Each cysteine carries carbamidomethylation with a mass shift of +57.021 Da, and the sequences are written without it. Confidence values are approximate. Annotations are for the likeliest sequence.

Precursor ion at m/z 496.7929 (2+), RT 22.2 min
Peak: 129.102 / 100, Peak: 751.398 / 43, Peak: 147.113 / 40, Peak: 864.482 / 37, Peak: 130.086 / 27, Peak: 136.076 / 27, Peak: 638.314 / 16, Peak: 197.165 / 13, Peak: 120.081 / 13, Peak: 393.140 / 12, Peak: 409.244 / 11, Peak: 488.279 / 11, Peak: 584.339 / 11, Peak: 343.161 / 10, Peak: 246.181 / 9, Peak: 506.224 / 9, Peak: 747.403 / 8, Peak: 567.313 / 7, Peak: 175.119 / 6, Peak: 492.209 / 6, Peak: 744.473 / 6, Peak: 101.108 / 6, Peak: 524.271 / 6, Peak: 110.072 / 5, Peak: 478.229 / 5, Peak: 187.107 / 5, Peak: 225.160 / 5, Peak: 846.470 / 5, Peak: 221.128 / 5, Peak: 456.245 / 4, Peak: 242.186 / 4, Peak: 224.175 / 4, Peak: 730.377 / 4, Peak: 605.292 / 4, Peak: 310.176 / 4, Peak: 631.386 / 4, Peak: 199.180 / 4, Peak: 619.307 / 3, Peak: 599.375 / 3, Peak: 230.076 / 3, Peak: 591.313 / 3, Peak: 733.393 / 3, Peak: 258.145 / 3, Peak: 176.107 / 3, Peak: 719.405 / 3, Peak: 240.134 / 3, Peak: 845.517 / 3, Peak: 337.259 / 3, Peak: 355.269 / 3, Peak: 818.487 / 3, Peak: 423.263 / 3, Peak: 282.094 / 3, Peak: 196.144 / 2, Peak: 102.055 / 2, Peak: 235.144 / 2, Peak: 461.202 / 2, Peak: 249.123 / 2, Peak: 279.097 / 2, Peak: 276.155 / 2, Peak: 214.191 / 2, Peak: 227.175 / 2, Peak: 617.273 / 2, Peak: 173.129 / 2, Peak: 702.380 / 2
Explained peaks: 147.11 y1+ +K | 246.18 y2+ +V | 409.24 y3+ +Y | 524.27 y4+ +D | 638.31 y5+ +N | 751.40 y6+ +I | 864.48 y7+ +L | 242.19 b2+ +KL | 355.27 b3+ +I | 584.34 b5+ +ND | 747.40 b6+ +Y | 846.47 b7+ +V | 129.10 y1-H2O+ | 130.09 y1-NH3+ | 733.39 y6-H2O+ | 224.18 b2-H2O+ | 225.16 b2-NH3+ | 337.26 b3-H2O+ | 567.31 b5-NH3+ | 730.38 b6-NH3+ | 101.11 a1+ | 214.19 a2+ | 719.41 a6+ | 488.28 p-NH3++ | 199.18 LI-CO internal | 227.18 LI internal | 230.08 ND internal | 279.10 DY internal | 343.16 IND internal | 393.14 NDY internal | 456.25 LIND internal | 492.21 NDYV internal | 506.22 INDY internal | 136.08 imm. Y
Best hit: KLINDYVK (firm)
Elemental formula: C46H77N11O13
Theoretical neutral mass: 991.5702 Da
Share of listed intensity explained: 79%
Bonds covered: 7 of 7
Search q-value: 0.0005
Organism: Homo sapiens

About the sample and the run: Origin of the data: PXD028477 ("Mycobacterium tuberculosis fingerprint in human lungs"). The study's record names Homo sapiens and Mycobacterium tuberculosis H37Rv. The sample: material: exhaled breath condensate; extract: total protein, trypsin digest. The peptides result from digestion with trypsin. Measured on Q Exactive HF-X.